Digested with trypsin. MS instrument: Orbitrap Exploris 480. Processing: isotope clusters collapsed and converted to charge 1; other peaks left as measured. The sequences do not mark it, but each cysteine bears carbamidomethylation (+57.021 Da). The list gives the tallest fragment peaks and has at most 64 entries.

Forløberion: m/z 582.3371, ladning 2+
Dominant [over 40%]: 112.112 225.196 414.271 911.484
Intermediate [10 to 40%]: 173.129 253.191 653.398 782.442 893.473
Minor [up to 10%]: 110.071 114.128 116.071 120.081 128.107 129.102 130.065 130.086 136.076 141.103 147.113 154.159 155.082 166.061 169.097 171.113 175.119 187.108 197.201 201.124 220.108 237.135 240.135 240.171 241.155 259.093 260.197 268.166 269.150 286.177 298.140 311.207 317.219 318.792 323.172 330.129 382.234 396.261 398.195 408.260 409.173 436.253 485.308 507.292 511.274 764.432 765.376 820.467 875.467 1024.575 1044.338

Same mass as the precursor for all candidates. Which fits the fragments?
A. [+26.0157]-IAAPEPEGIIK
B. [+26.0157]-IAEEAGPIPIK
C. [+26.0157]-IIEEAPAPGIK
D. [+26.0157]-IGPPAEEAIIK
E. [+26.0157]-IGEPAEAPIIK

Candidate C. For the b and y ions, the match counts are 3 for A, 3 for B, 12 for C, 3 for D and 3 for E.

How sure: 85%
Peak labels: a(1)+ 112.112, y(1)-H2O+ 129.102, y(1)-NH3+ 130.086, int. AP-CO 141.103, y(1)+ 147.113, int. PG 155.082, int. AP 169.097, int. GI 171.113, a(2)+ 225.196, int. APA 240.135, b(2)+ 253.191, int. EE 259.093, y(2)+ 260.197, int. PGI 268.166, int. EAP 298.140, y(3)+ 317.219, int. PAPG 323.172, int. EEA 330.129, b(3)+ 382.234, y(4)-H2O+ 396.261, y(4)+ 414.271, int. PAPGI 436.253, y(5)+ 485.308, b(4)+ 511.274, y(7)+ 653.398, y(8)-H2O+ 764.432, y(8)+ 782.442, y(9)-H2O+ 893.473, y(9)+ 911.484, y(10)+ 1024.575